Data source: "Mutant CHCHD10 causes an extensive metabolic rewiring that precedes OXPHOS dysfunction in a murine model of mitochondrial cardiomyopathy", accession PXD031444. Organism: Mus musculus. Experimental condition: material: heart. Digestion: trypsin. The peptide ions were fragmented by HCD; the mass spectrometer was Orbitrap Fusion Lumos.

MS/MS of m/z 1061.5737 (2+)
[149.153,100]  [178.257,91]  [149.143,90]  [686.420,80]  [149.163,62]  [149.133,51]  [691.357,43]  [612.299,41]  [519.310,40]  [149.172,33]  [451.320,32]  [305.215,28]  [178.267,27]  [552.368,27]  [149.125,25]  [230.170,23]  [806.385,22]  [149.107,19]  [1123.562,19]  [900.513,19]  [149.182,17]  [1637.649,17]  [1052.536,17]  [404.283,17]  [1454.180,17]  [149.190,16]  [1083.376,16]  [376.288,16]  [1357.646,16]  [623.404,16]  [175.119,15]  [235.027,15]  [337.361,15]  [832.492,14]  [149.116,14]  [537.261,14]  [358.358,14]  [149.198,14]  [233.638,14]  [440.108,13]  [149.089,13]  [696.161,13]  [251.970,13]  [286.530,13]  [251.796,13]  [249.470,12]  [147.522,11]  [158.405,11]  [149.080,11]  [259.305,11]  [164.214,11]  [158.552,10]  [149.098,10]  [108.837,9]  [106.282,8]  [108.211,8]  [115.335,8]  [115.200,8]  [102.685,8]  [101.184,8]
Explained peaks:
691.357	b4
519.310	b2
451.320	y1
305.215	cleaved tag
552.368	y2
806.385	b5
1123.562	b8
900.513	y5
404.283	b1
376.288	a1
623.404	y3
Peptide candidates:
* [+304.2071]-VDGN[+0.9840]DVFAVYNATK[+304.2071] - very high, 98%
PTMs: a TMTpro tag on the N-terminus, deamidation on N4 and a TMTpro tag on K14
Precursor mass error: +4.2 ppm
Explained intensity: 20%
Backbone bonds with an ion: 9 of 13
Source protein: 2-oxoisovalerate dehydrogenase subunit alpha, mitochondrial (Bckdha, P50136)
Organism: Mus musculus
Measured neutral mass: 2121.133 Da
Order not shown by the fragments: G3-N4, V6-A8, Y10-N11